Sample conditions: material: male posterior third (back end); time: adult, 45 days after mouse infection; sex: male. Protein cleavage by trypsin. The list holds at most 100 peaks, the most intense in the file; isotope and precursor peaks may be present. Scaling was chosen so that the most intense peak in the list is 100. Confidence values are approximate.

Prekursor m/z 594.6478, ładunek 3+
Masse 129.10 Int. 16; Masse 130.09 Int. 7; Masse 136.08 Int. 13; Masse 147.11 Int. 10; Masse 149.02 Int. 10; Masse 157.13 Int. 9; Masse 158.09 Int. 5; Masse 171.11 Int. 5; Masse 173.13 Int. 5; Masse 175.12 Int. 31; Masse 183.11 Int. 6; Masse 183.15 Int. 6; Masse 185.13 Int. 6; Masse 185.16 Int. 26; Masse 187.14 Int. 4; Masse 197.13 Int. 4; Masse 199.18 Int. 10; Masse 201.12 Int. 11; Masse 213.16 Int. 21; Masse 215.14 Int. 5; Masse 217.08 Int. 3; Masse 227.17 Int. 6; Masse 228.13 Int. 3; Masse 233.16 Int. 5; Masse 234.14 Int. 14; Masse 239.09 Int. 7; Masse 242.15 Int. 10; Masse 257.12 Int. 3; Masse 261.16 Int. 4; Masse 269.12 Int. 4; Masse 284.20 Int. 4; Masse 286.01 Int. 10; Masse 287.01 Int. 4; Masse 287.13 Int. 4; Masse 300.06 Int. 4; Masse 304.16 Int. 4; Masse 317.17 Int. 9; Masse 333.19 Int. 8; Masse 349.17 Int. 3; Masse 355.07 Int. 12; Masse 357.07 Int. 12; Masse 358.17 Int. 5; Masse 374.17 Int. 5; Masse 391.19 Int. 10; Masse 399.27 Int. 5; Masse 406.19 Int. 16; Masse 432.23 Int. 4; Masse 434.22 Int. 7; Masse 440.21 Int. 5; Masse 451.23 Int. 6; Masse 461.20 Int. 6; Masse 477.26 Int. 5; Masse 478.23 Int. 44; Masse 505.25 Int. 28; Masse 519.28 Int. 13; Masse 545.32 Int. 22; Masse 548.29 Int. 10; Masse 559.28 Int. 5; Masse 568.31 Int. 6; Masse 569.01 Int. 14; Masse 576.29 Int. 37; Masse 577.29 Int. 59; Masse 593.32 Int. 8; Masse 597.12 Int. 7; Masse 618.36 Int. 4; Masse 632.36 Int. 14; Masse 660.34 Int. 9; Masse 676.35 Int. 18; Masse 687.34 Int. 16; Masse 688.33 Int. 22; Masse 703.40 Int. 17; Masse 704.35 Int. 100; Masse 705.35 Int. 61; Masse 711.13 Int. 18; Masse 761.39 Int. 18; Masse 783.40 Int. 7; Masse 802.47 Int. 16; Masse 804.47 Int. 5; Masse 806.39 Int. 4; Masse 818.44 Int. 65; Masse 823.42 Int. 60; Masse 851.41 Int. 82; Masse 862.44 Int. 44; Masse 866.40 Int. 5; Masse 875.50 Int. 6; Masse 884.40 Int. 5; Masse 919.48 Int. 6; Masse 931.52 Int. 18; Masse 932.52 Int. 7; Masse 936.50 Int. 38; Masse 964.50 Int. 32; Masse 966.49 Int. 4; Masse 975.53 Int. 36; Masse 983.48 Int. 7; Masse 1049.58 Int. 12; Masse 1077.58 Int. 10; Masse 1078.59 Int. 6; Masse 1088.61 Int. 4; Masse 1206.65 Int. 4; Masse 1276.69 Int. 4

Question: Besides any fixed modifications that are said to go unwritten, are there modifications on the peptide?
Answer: No, none.

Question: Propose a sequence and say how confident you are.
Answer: RYNAAQFLLQVSSER
Certainty: 99%

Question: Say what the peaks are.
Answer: {"136.08": "immonium Y", "158.09": "y1-NH3", "175.12": "y1", "199.18": "internal-LL-CO", "217.08": "internal-SE", "227.17": "internal-LL", "228.13": "internal-QV", "233.16": "internal-FL-CO", "242.15": "internal-LQ", "257.12": "internal-NAA", "261.16": "internal-FL", "287.13": "y2-NH3", "304.16": "y2", "374.17": "y3-NH3", "391.19": "y3", "461.20": "y4-NH3", "477.26": "a4", "478.23": "y4", "505.25": "b4", "548.29": "a5", "576.29": "b5", "577.29": "y5", "676.35": "a6", "687.34": "y6-H2O", "688.33": "y6-NH3", "704.35": "b6", "705.35": "b6 isotope", "818.44": "y7", "823.42": "a7", "851.41": "b7", "931.52": "y8", "932.52": "y8 isotope", "936.50": "a8", "964.50": "b8", "1049.58": "a9", "1077.58": "b9", "1078.59": "b9 isotope", "1206.65": "y10"}

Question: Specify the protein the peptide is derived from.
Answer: Putative gelsolin (A0A3Q0KUI2), residues 218 to 232.

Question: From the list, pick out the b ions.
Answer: b4, b5, b6, b7, b8 and b9.

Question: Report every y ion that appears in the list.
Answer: y1, y2, y3, y4, y5, y7, y8 and y10.